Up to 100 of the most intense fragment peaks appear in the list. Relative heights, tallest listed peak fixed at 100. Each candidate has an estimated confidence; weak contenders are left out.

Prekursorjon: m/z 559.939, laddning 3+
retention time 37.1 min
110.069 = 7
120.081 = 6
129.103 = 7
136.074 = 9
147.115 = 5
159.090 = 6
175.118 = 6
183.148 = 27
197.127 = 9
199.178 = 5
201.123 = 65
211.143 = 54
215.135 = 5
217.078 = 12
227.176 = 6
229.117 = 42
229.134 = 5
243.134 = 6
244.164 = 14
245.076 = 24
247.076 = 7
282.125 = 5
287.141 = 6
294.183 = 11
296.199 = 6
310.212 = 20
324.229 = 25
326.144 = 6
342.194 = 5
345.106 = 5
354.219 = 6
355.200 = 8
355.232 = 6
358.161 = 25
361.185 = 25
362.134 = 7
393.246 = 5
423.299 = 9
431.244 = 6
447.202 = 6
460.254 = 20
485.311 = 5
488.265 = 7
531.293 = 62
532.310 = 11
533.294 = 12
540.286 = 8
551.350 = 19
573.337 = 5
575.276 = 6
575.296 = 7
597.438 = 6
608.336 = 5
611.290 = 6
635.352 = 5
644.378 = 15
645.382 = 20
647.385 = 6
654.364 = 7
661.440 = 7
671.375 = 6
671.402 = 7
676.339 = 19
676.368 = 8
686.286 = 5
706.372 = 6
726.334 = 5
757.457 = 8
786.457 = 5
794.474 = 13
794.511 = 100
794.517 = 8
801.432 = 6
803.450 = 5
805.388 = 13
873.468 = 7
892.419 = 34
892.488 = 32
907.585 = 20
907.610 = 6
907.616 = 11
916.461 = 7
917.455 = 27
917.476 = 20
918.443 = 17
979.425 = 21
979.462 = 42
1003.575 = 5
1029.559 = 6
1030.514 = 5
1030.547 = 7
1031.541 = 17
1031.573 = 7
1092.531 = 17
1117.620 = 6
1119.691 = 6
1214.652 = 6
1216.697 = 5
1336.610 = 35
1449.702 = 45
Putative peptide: DLIDELSSETSGHFK [99%]
Mods: none | Elemental formula: C72H112N18O28 | Monoisotopic mass: 1676.7893 Da | Share of listed intensity explained: 29% | Backbone bonds with an ion: 13 of 14 | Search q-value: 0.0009 | Precursor neutral mass: 1676.795 Da | Order not shown by the fragments: D1-L2
Labelled peaks: {"201.123": "a2", "1449.702": "y13", "229.117": "b2", "979.462": "y9", "1336.610": "y12", "892.419": "y8", "358.161": "int IDE", "676.339": "y6", "1092.531": "y10", "805.388": "y7", "294.183": "y2", "488.265": "y4", "129.103": "y1-H2O", "575.296": "y5", "110.069": "H immonium", "431.244": "y3", "120.081": "F immonium", "611.290": "y11²⁺", "147.115": "y1"}

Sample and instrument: Source species: Schistosoma haematobium. Sample conditions: strain: Egyptian strain. For digestion, trypsin was used. Mass spectrometer used: TripleTOF 5600.